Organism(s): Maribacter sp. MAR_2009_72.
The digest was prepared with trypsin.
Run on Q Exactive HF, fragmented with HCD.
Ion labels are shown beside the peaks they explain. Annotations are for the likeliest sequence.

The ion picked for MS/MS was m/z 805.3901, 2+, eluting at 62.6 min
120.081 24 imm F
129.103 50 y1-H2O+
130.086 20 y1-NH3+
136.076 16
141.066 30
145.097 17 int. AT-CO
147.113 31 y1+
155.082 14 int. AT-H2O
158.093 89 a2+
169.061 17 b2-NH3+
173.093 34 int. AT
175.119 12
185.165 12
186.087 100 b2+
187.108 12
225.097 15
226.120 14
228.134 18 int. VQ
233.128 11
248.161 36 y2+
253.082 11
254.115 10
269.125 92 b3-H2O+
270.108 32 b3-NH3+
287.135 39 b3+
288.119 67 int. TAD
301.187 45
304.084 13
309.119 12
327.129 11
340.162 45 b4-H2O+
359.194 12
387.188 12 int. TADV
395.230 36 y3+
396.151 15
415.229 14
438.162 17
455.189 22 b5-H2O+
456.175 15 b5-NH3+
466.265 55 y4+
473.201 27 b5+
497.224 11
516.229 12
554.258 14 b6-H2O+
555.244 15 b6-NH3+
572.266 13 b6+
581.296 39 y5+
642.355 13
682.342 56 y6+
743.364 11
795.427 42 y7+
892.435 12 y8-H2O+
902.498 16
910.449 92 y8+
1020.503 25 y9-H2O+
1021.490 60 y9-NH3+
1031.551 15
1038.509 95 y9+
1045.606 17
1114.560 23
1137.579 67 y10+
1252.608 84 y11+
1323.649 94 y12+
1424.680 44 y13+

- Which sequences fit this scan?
  NATADVQDLTDAFTK (near certain, 99%)

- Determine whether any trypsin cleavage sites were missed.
  No missed cleavages.

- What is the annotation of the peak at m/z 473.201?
  That's b5+ at m/z 473.201, in other words the first 5 residues (NATAD), charge 1+.